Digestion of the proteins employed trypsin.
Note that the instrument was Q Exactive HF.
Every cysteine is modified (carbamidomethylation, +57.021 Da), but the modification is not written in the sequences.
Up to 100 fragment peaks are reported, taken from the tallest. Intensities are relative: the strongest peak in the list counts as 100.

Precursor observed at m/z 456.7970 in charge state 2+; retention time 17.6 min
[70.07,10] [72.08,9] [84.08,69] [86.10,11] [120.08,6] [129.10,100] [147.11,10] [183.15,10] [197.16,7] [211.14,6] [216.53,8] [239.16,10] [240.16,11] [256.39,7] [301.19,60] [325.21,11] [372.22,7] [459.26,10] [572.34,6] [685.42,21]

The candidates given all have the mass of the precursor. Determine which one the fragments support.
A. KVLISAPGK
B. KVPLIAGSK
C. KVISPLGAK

A - KVLISAPGK.

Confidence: confident
What each peak is:
| m/z | ion |
|---|---|
| 70.07 | imm. P |
| 72.08 | imm. V |
| 84.08 | imm. K-NH3 |
| 86.10 | imm. L/I |
| 129.10 | y1-H2O |
| 147.11 | y1 |
| 211.14 | b2-NH3 |
| 301.19 | y3 |
| 372.22 | y4 |
| 459.26 | y5 |
| 572.34 | y6 |
| 685.42 | y7 |